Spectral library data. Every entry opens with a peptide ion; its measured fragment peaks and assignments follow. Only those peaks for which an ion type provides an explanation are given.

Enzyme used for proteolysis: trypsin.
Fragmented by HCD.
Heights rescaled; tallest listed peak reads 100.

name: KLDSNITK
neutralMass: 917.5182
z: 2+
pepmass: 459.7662
mzs: [84.080,86.095,101.107,129.101,130.085,147.111,224.175,225.162,230.150,242.185,248.159,317.109,357.214,361.247,386.716,430.191,450.760,451.253,541.263,558.292,562.322,654.346,659.332,671.372,677.346,754.403,755.400,772.418,790.431]
intensities: [65.2,16.5,7.8,100.0,17.2,45.2,4.4,7.9,9.7,5.9,37.1,12.5,4.8,6.5,4.2,15.6,9.6,61.9,19.7,12.1,22.4,7.2,4.4,18.4,73.5,5.3,8.7,12.6,83.3]
ann: ["immonium K-NH3","immonium L/I","a1","y1-H2O","y1-NH3","y1","b2-H2O","b2-NH3","y2-H2O","b2","y2","internal DSN","b3","y3","b7²⁺","internal LDSN","precursor-H2O²⁺","precursor-NH3²⁺","b5-NH3","b5","y5","b6-NH3","y6-H2O","b6","y6","b7-H2O","b7-NH3","b7","y7"]
Probability correct: 99%

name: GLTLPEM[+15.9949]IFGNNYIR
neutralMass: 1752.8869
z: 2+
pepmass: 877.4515
mzs: [120.080,136.074,143.116,171.111,175.119,199.107,227.101,254.149,272.160,367.234,374.138,487.219,565.315,685.332,736.374,883.443,996.527,1143.554,1305.663,1369.652]
intensities: [17.4,17.4,10.1,20.1,15.8,8.3,12.1,60.5,68.9,19.6,19.8,7.3,7.7,40.2,44.1,53.9,21.8,23.6,100.0,74.3]
ann: ["immonium F","immonium Y","a2","b2","y1","internal PE-CO","internal PE","b3-H2O","b3","b4-H2O","internal PEM[+15.9949]","internal LPEM[+15.9949]","y4","y11²⁺","y6","y7","y8","y9","y11-CH4SO","y11"]
Probability correct: 99%

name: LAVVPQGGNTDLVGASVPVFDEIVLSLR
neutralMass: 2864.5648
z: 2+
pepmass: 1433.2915
mzs: [185.128,226.119,284.196,288.202,355.270,375.234,383.264,454.202,488.316,700.469,829.515,1091.606,1233.161,1242.156,1242.658,1287.726,1386.799,1473.826,1544.863,1601.881,1814.045,1929.062]
intensities: [22.9,9.8,46.2,6.4,8.6,15.1,6.6,8.0,7.9,10.3,17.0,7.7,7.6,23.4,59.7,100.0,17.2,22.7,13.1,74.0,9.7,7.2]
ann: ["b2","internal PQ","b3","y2","a4","y3","b4","internal PQGGN","y4","y6","y7","y9","y24-H2O²⁺","y24²⁺","y24²⁺ 13C","y11","y12","y13","y14","y15","y17","y18"]
Probability correct: 99%

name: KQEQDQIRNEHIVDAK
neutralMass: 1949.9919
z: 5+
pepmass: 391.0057
mzs: [110.071,129.102,130.086,147.112,200.139,201.123,218.149,239.150,240.134,257.160,333.176,386.204,398.892,432.246,441.578,465.241,479.919,537.253,545.326]
intensities: [26.3,76.5,20.9,46.2,12.0,9.1,100.0,13.8,23.2,10.4,14.1,10.9,6.6,20.2,6.0,6.0,9.4,6.6,15.3]
ann: ["immonium H","y1-H2O","y1-NH3","y1","y2-H2O","y2-NH3","y2","b2-H2O","b2-NH3","b2","y3","b3","y10³⁺","y4","y11³⁺","internal HIVD","y12³⁺","internal RNEH","y5"]
Probability correct: 99%

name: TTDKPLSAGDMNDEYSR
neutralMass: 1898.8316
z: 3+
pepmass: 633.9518
mzs: [104.052,136.075,175.110,203.101,262.150,425.213,457.685,554.256,656.362,669.287,725.380,743.382,766.301,783.328,840.870,897.355,914.362,986.475,1029.399,1069.389,1086.423,1157.464]
intensities: [16.2,5.7,22.4,19.9,16.4,34.4,6.7,43.9,8.6,65.7,9.9,13.0,23.3,100.0,8.8,10.6,30.9,55.6,17.8,12.5,25.0,12.2]
ann: ["immonium M","immonium Y","a2","b2","y2","y3","y7²⁺","y4","b6","y5","b7-H2O","b7","y6-NH3","y6","y15-NH3²⁺","y7-NH3","y7","b10","y8","y9-NH3","y9","y10"]
Probability correct: 99%